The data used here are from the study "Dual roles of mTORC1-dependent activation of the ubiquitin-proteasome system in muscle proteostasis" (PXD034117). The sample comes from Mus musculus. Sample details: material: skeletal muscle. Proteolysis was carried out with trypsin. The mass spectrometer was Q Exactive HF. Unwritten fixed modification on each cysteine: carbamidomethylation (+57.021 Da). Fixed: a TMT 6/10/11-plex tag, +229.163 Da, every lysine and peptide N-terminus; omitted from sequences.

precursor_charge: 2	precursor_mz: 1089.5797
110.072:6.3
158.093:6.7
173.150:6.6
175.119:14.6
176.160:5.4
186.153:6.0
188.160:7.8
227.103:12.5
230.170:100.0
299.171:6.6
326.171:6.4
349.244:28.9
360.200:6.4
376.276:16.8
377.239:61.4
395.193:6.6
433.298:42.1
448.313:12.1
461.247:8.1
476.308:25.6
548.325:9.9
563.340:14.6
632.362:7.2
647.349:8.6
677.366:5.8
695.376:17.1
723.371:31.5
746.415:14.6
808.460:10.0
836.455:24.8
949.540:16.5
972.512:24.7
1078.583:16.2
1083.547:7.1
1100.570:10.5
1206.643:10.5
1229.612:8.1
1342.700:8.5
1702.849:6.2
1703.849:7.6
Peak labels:
m/z 175.12: y1
m/z 360.20: y4
m/z 461.25: y5
m/z 647.35: y7
m/z 746.42: y8
m/z 972.51: y10
m/z 1100.57: y11
m/z 1229.61: y12
m/z 1342.70: y13
m/z 1702.85: y16
m/z 377.24: b1
m/z 476.31: b2
m/z 563.34: b3
m/z 723.37: b4
m/z 836.46: b5
m/z 949.54: b6
m/z 1078.58: b7
m/z 1206.64: b8
m/z 158.09: y1-NH3
m/z 1083.55: y11-NH3
m/z 349.24: a1
m/z 448.31: a2
m/z 695.38: a4
m/z 808.46: a5
m/z 227.10: internal PE
m/z 326.17: internal PEV
m/z 230.17: whole tag
m/z 1703.85: y16 iso1
Proposed peptide: FVSCLLEQPEVSVTGAGR [secure]
Monoisotopic mass: 2177.1353 Da; Mass error: +4.4 ppm; Share of listed intensity explained: 80%; Backbone bonds with an ion: 13 of 17; Source protein: Rab3 GTPase-activating protein catalytic subunit (Rab3gap1, Q80UJ7); Position in protein: 870-887; Taxon: Mus musculus; Neutral mass: 2177.145 Da; Order not shown by the fragments: P9-E10, S12-V13, G15-G17